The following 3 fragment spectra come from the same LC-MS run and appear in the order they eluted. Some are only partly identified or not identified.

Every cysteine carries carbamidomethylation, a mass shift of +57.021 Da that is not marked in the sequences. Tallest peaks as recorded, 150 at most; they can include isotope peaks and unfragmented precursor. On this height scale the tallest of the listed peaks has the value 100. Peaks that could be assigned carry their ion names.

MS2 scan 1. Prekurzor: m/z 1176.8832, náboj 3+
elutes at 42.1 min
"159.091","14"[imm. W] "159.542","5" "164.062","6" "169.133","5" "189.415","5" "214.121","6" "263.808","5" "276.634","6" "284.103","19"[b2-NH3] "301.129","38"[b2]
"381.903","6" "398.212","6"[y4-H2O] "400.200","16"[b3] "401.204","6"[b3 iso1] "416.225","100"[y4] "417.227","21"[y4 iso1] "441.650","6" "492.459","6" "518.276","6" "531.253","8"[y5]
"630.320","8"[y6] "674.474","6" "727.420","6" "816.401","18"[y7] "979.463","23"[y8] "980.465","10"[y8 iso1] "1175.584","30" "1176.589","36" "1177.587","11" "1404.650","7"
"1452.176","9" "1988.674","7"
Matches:
* WNVIDPVTHHDASTYGAFNNNPVYWVDPSGR (prob. 60%)
Observed mass: 3527.628 Da

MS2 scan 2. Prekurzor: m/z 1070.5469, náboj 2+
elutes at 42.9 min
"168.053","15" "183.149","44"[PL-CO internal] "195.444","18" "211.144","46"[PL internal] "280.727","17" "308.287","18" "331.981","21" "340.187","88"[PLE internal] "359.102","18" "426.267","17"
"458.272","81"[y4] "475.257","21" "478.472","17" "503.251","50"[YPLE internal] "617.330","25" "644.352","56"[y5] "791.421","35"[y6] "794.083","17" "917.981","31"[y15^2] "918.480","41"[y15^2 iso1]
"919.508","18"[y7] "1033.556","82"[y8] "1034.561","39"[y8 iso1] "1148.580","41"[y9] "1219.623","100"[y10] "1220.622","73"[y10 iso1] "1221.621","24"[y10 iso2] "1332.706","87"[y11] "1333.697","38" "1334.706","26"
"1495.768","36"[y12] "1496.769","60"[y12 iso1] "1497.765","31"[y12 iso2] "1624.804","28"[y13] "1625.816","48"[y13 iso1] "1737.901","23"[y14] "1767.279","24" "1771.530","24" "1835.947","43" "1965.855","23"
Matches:
* AAYPLEYIADNKFWPSVR (prob. 99%)
Mass error: +0.2 ppm; Observed mass: 2139.079 Da

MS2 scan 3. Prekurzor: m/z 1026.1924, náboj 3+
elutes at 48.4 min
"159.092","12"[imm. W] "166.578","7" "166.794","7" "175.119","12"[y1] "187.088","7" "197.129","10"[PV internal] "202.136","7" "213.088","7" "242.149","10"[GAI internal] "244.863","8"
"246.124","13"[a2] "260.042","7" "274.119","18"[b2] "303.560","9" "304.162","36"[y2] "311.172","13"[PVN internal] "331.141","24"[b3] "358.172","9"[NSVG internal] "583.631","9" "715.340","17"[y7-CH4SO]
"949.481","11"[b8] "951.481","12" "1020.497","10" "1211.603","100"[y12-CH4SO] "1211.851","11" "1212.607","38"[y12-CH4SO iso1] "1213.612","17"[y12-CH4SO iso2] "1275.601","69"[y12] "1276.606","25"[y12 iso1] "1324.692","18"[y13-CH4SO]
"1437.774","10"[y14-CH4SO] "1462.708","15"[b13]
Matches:
* SWGLYDKVWQAGAILLPVNSVGVM[+15.9949]GDER (prob. 90%)
Mass error: +2.1 ppm; Observed mass: 3075.555 Da

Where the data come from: Sample source (organism): Flavobacterium johnsoniae UW101. The sample: strain: UW101; extract: SDS-PAGE gel bands, trypsin digest. Proteins were digested with trypsin. Acquisition was done on Orbitrap Fusion Lumos.